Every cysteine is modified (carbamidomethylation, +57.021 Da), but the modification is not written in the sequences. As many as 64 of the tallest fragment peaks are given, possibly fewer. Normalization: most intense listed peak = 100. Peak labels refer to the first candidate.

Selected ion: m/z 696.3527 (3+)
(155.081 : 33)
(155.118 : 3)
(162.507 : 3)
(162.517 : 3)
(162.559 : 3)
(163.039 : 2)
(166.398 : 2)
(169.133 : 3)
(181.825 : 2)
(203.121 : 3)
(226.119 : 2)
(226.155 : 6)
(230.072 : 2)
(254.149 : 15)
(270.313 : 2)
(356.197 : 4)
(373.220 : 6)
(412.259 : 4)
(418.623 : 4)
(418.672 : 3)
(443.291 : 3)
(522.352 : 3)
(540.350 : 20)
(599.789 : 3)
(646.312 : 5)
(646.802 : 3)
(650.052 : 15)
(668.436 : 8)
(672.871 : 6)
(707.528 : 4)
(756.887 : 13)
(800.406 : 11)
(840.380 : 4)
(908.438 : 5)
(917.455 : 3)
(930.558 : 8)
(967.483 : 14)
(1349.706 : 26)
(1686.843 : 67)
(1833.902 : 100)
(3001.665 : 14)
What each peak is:
  155.081 b2
  226.155 a3
  254.149 b3
  540.350 y5
  756.887 y14++
  800.406 y15++
  917.455 y17++
  1349.706 y13
  1686.843 y16
  1833.902 y17
Best candidate: GPVFSSYSSSSAFDKPPAKK (confidence 0.99)
PTMs: none
Calculated mass: 2086.0371 Da
Mass error: -0.4 ppm
Share of listed intensity explained: 67%
Backbone bonds with an ion: 7 of 19
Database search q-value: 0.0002
Order not fixed by the main ion series: G1-P2, S8-K15, P16-K20

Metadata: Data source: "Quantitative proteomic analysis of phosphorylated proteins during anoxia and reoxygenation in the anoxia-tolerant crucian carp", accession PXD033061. The material is from Carassius carassius. Experimental condition: material: brain; extract: phosphopeptides (TiO2 enrichment). Proteins were digested with trypsin. What were the spectra measured on? Q Exactive.